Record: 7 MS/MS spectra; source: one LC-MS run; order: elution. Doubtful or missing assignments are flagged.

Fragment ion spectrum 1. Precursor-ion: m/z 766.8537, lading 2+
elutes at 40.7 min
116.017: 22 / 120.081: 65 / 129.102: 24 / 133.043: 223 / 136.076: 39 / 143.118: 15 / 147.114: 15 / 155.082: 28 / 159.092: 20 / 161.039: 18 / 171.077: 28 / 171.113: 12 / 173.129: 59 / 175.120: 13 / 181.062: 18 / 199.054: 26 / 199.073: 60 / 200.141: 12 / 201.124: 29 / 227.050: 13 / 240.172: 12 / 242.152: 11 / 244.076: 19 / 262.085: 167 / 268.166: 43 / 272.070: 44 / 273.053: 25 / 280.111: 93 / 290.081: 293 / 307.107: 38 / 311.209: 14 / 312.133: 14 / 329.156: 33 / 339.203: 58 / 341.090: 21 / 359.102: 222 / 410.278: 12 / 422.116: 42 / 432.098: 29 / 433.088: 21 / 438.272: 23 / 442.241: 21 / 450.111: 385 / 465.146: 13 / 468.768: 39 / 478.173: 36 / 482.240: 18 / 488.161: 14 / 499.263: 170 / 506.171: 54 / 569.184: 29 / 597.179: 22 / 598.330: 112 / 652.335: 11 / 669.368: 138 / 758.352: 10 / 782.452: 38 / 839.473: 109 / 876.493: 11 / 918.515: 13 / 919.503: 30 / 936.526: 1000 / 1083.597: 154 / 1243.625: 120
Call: C[Carbamidomethyl]EC[Carbamidomethyl]FPGLAVGLD[Dehydrated]GR, 0.85
PTMs: carbamidomethylation on C1, carbamidomethylation on C3 and dehydration on D12; Backbone bonds with an ion: 11 of 13
Peak labels: 175.120 y1+ +R; 329.156 y3+ +D[Dehydrated]G; 442.241 y4+ +L; 499.263 y5+ +G; 598.330 y6+ +V; 669.368 y7+ +A; 782.452 y8+ +L; 839.473 y9+ +G; 936.526 y10+ +P; 468.768 y10++; 1083.597 y11+ +F; 1243.625 y12+ +C[Carbamidomethyl]; 290.081 b2+ +C[Carbamidomethyl]E; 450.111 b3+ +C[Carbamidomethyl]; 597.179 b4+ +F; 312.133 y3-NH3+; 482.240 y5-NH3+; 652.335 y7-NH3+; 918.515 y10-H2O+; 919.503 y10-NH3+; 272.070 b2-H2O+; 432.098 b3-H2O+; 133.043 a1+; 262.085 a2+; 422.116 a3+; 569.184 a4+; 143.118 GL-CO internal; 155.082 PG internal; 171.113 GL internal; 242.152 GLA internal; 268.166 PGL internal; 339.203 PGLA internal; 438.272 PGLAV internal; 120.081 immonium F

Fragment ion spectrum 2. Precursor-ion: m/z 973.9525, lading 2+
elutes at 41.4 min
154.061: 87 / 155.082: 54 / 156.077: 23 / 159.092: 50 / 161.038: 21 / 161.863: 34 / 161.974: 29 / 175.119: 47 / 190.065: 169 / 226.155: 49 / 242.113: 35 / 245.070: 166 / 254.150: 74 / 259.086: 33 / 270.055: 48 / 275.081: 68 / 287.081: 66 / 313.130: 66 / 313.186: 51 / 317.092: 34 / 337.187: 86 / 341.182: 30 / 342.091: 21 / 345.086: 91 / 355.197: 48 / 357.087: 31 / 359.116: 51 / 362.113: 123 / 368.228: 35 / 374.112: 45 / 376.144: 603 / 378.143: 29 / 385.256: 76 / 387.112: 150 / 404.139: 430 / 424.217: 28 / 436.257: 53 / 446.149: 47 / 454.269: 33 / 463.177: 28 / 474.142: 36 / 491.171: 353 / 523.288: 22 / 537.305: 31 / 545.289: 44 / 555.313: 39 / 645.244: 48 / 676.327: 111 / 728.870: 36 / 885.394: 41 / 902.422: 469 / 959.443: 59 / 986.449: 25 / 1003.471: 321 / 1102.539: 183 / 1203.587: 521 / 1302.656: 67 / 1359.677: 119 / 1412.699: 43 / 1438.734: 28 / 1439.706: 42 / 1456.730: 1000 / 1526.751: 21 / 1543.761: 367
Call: [Carbamidomethyl]-C[Carbamidomethyl]WSPGVTVTPEMC[Carbamidomethyl]PIR, 0.60
Peak labels: 175.119 y1+ +R; 385.256 y3+ +PI; 545.289 y4+ +C[Carbamidomethyl]; 676.327 y5+ +M; 902.422 y7+ +PE; 1003.471 y8+ +T; 1102.539 y9+ +V; 1203.587 y10+ +T; 1302.656 y11+ +V; 1359.677 y12+ +G; 1456.730 y13+ +P; 728.870 y13++; 1543.761 y14+ +S; 404.139 b2+ +[Carbamidomethyl]-C[Carbamidomethyl]W; 491.171 b3+ +S; 645.244 b5+ +PG; 368.228 y3-NH3+; 885.394 y7-NH3+; 986.449 y8-NH3+; 1439.706 y13-NH3+; 190.065 a1+; 376.144 a2+; 463.177 a3+; 155.082 PG internal; 242.113 SPG internal; 254.150 PGV internal; 341.182 SPGV internal; 355.197 PGVT internal; 454.269 PGVTV internal; 555.313 PGVTVT internal; 159.092 immonium W

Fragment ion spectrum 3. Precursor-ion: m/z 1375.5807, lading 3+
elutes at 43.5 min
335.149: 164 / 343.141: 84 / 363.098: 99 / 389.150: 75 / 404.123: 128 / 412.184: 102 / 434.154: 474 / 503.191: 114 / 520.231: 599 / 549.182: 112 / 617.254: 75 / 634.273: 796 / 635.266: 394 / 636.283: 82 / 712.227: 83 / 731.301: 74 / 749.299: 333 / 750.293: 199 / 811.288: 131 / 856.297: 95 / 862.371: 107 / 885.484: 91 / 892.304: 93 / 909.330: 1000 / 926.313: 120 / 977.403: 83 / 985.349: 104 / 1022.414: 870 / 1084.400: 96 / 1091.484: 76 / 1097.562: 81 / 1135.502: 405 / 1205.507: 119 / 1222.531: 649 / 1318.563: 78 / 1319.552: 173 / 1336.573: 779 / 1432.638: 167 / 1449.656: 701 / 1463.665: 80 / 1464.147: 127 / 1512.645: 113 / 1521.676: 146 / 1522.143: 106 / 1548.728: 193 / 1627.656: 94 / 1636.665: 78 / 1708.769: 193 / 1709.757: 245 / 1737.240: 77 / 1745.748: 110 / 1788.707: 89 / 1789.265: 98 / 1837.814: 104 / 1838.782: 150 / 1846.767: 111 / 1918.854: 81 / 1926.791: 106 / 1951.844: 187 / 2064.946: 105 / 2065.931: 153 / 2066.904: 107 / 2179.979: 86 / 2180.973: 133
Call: C[Carbamidomethyl]IC[Carbamidomethyl]N[Deamidated]SGYEVDSTGKNC[Carbamidomethyl]VDINEC[Carbamidomethyl]VLNSLLC[Carbamidomethyl]DNGQC[Carbamidomethyl]R, 0.65; else C[Carbamidomethyl]IC[Carbamidomethyl]NSGYEVDSTGKN[Deamidated]C[Carbamidomethyl]VDINEC[Carbamidomethyl]VLNSLLC[Carbamidomethyl]DNGQC[Carbamidomethyl]R, 0.20
Peak labels (best match): 335.149 y2+ +C[Carbamidomethyl]R; 520.231 y4+ +GQ; 634.273 y5+ +N; 749.299 y6+ +D; 909.330 y7+ +C[Carbamidomethyl]; 1022.414 y8+ +L; 1135.502 y9+ +L; 1222.531 y10+ +S; 1336.573 y11+ +N; 1449.656 y12+ +L; 1548.728 y13+ +V; 1708.769 y14+ +C[Carbamidomethyl]; 1837.814 y15+ +E; 1951.844 y16+ +N; 2064.946 y17+ +I; 2179.979 y18+ +D; 1463.665 y25++; 434.154 b3+ +C[Carbamidomethyl]IC[Carbamidomethyl]; 549.182 b4+ +N[Deamidated]; 856.297 b7+ +SGY; 985.349 b8+ +E; 1084.400 b9+ +V; 617.254 y5-NH3+; 892.304 y7-NH3+; 503.191 y8-NH3++; 1205.507 y10-NH3+; 1318.563 y11-H2O+; 1319.552 y11-NH3+; 1432.638 y12-NH3+; 1512.645 y26-NH3++; 1737.240 b30-H2O++; 363.098 C[Carbamidomethyl]N[Deamidated]S internal; 389.150 IC[Carbamidomethyl]N[Deamidated] internal; 404.123 NEC[Carbamidomethyl] internal; 2180.973 y18+ isotope

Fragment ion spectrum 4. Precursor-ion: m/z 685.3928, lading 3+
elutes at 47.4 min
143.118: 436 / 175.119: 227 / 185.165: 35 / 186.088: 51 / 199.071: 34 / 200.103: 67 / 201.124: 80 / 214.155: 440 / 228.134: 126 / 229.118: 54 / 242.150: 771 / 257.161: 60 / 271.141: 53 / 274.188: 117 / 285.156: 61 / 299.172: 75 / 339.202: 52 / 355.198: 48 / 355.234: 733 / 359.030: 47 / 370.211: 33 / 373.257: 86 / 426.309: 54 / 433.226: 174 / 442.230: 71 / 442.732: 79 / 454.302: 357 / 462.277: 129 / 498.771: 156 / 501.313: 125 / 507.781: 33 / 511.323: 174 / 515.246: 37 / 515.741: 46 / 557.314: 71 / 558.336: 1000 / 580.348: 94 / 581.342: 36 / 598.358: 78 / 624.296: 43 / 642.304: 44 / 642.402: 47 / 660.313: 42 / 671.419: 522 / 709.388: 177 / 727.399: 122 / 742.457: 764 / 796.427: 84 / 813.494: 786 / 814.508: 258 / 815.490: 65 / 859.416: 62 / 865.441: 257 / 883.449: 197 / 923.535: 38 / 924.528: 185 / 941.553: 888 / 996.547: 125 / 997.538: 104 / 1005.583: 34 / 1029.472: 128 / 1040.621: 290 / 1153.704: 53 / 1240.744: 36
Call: [Carbamidomethyl]-IALVGSESSLVQAALGQVVR, 0.75
Peak labels: 175.119 y1+ +R; 274.188 y2+ +V; 373.257 y3+ +V; 501.313 y4+ +Q; 558.336 y5+ +G; 671.419 y6+ +L; 742.457 y7+ +A; 813.494 y8+ +A; 941.553 y9+ +Q; 1040.621 y10+ +V; 1153.704 y11+ +L; 1240.744 y12+ +S; 242.150 b2+ +[Carbamidomethyl]-IA; 355.234 b3+ +L; 454.302 b4+ +V; 511.323 b5+ +G; 598.358 b6+ +S; 727.399 b7+ +E; 257.161 y2-NH3+; 924.528 y9-NH3+; 580.348 b6-H2O+; 709.388 b7-H2O+; 796.427 b8-H2O+; 883.449 b9-H2O+; 143.118 a1+; 214.155 a2+; 426.309 a4+; 186.088 GQ internal; 200.103 QA internal; 201.124 SL internal; 228.134 VQ internal; 271.141 QAA internal; 285.156 GQV internal; 299.172 VQA internal; 370.211 VQAA internal

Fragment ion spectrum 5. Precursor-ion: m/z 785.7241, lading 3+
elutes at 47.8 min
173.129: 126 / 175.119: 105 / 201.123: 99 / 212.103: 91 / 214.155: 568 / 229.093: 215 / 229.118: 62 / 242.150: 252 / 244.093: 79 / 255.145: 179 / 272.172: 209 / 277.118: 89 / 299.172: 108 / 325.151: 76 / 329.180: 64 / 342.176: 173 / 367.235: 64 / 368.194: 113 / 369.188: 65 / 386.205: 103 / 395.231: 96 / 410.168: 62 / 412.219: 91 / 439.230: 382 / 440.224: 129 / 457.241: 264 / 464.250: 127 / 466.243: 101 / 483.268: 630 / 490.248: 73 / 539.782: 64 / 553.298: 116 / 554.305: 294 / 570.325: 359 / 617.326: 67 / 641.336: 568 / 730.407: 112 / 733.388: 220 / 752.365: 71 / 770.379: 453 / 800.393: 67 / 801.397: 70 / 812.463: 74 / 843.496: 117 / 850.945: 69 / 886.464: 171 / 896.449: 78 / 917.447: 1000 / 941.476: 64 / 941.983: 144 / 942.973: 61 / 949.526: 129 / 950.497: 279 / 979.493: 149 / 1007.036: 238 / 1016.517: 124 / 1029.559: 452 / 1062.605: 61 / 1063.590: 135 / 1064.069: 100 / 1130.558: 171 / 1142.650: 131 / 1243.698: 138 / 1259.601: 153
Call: [Carbamidomethyl]-ALGSAIYYTVENVFESAPNPR, 0.75
Peak labels: 175.119 y1+ +R; 272.172 y2+ +P; 483.268 y4+ +PN; 554.305 y5+ +A; 641.336 y6+ +S; 770.379 y7+ +E; 917.447 y8+ +F; 1016.517 y9+ +V; 1130.558 y10+ +N; 1259.601 y11+ +E; 242.150 b2+ +[Carbamidomethyl]-AL; 299.172 b3+ +G; 386.205 b4+ +S; 457.241 b5+ +A; 570.325 b6+ +I; 733.388 b7+ +Y; 896.449 b8+ +Y; 255.145 y2-NH3+; 369.188 y3-NH3+; 466.243 y4-NH3+; 752.365 y7-H2O+; 368.194 b4-H2O+; 439.230 b5-H2O+; 979.493 b9-H2O+; 214.155 a2+; 173.129 TV-CO internal; 201.123 TV internal; 212.103 PN internal; 229.118 VE internal; 244.093 EN internal; 277.118 FE internal; 329.180 LGSA internal

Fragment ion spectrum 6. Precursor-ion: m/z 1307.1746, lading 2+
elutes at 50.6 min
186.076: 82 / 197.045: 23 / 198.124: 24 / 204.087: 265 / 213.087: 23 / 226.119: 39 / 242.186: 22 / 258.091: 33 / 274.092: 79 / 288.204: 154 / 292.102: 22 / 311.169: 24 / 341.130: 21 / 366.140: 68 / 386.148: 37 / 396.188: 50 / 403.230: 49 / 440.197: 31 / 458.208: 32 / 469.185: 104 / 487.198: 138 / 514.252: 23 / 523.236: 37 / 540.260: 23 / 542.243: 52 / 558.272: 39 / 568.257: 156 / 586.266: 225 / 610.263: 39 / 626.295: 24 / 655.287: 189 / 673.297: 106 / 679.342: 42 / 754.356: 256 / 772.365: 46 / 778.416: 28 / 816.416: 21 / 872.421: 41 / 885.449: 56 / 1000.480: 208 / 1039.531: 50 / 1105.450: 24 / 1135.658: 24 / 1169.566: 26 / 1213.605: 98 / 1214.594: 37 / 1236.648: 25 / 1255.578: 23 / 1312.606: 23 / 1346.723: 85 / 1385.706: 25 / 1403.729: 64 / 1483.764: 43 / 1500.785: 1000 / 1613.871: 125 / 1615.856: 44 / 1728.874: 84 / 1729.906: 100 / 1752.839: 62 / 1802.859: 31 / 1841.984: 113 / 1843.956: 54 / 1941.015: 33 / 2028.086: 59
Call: [Carbamidomethyl]-APC[Carbamidomethyl]TVSVLDIPGPPINFVFEDIR, 0.75
Peak labels: 288.204 y2+ +IR; 403.230 y3+ +D; 679.342 y5+ +FE; 778.416 y6+ +V; 1039.531 y8+ +NF; 1346.723 y11+ +PPI; 1403.729 y12+ +G; 1500.785 y13+ +P; 1613.871 y14+ +I; 1841.984 y16+ +LD; 2028.086 y18+ +SV; 226.119 b2+ +[Carbamidomethyl]-AP; 386.148 b3+ +C[Carbamidomethyl]; 487.198 b4+ +T; 586.266 b5+ +V; 673.297 b6+ +S; 772.365 b7+ +V; 885.449 b8+ +L; 1000.480 b9+ +D; 1483.764 y13-NH3+; 469.185 b4-H2O+; 568.257 b5-H2O+; 655.287 b6-H2O+; 754.356 b7-H2O+; 198.124 a2+; 558.272 a5+; 258.091 PC[Carbamidomethyl] internal; 458.208 PC[Carbamidomethyl]TV internal

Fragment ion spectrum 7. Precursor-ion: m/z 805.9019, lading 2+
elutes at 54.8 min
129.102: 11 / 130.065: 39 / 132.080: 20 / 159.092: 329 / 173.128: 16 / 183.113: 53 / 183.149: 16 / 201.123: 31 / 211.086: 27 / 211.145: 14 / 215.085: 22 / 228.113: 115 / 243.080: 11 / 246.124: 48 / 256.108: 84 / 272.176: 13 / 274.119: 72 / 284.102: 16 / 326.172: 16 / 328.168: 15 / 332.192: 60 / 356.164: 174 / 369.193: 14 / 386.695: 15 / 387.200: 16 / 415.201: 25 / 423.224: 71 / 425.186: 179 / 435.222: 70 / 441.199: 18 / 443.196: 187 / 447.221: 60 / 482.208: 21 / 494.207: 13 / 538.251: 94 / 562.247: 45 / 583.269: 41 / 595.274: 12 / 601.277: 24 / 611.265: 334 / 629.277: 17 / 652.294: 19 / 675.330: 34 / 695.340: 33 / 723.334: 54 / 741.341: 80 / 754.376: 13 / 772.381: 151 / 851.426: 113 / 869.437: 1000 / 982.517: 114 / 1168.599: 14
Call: C[Pyro-carbamidomethyl]VLSWLPPLDDGGAK, 0.75
Peak labels: 332.192 y4+; 447.221 y5+ +D; 562.247 y6+ +D; 675.330 y7+ +L; 772.381 y8+ +P; 386.695 y8++; 869.437 y9+ +P; 435.222 y9++; 982.517 y10+ +L; 1168.599 y11+ +W; 243.080 b2+ +C[Pyro-carbamidomethyl]V; 356.164 b3+ +L; 443.196 b4+ +S; 629.277 b5+ +W; 129.102 y1-H2O+; 201.123 y2-NH3+; 754.376 y8-H2O+; 851.426 y9-H2O+; 425.186 b4-H2O+; 611.265 b5-H2O+; 215.085 a2+; 328.168 a3+; 415.201 a4+; 601.277 a5+; 183.149 LP-CO internal; 211.145 LP internal; 246.124 SW-CO internal; 256.108 SW-H2O internal; 274.119 SW internal; 326.172 PLD internal; 369.193 LSW-H2O internal; 387.200 LSW internal; 423.224 PPLD internal; 441.199 PLDD internal; 538.251 PPLDD internal; 595.274 PPLDDG internal; 159.092 immonium W

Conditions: Source organism: Sus scrofa domesticus. Porcine hearts decellularized and processed to ECM hydrogel; bottom-up proteomics digestion; LC-MS/MS on Q Exactive HF. Experimental condition: material: decellularized heart extracellular matrix hydrogel. Digested with trypsin. Measured on Q Exactive HF (HCD).